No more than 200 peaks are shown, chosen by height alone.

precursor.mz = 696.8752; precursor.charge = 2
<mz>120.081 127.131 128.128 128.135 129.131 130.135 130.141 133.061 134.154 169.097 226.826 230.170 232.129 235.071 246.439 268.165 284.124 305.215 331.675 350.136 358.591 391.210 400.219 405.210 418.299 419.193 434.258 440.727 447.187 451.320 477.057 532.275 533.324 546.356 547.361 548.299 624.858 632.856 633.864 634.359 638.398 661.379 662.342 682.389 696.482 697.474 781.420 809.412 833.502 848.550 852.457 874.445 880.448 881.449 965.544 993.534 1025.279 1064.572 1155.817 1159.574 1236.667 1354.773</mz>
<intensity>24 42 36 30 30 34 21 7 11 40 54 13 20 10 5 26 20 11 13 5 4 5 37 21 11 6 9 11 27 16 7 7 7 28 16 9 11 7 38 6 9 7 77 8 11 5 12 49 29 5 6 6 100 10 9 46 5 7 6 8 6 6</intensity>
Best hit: [+304.2071]-ENNFALPAVN
Confidence: very high
Mods: a TMTpro tag on the N-terminus
Theoretical neutral mass: 1391.7370 Da
Intensity explained: 59%
Bonds covered: 7 of 9
Precursor neutral mass: 1391.736 Da
Specificity: one end was not made by the enzyme
Labelled peaks:
232.129 y2
400.219 y4
434.258 b1
548.299 b2
662.342 b3
809.412 b4
880.448 b5
993.534 b6
781.420 a4
852.457 a5
965.544 a6
169.097 internal PA
268.165 internal PAV
120.081 Imm-F
305.215 whole tag
127.131 reporter
128.128 reporter
128.135 reporter
129.131 reporter
130.135 reporter
130.141 reporter
134.154 reporter
881.449 b5+i

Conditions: Digestion was done with trypsin. Analysis was carried out on Orbitrap Fusion Lumos.